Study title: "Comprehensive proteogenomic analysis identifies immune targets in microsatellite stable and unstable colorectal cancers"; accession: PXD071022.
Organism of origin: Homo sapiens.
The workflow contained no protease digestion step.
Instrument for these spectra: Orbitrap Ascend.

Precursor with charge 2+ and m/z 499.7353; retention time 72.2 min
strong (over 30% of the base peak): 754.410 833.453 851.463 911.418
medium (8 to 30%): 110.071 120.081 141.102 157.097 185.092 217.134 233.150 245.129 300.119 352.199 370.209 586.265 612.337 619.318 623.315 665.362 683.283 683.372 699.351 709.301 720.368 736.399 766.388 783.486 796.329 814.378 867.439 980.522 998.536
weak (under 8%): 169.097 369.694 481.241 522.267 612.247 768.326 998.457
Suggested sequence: SPDLDMHAL
How sure: 99%
Calculated monoisotopic mass: 997.4539 Da | Intensity explained: 17% | Backbone bonds with an ion: 4 of 8 | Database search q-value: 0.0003 | Source protein: Probable E3 ubiquitin-protein ligase HECTD2 (HECTD2, Q5U5R9) | Protein's organism: Homo sapiens | Precursor neutral mass: 997.456 Da
Ions assigned:
110.071 → imm H
157.097 → a2
185.092 → b2
300.119 → b3
586.265 → y5
699.351 → y6
709.301 → int PDLDMH
796.329 → b7
814.378 → y7
998.457 → prec
Likely co-fragmented peptide: FPAAIEHTI (2+), giving y2 233.150, b2 245.129, y3 370.209, y5 612.337, y6 683.372, y7 754.410, b7 766.388, y8 851.463, b8 867.439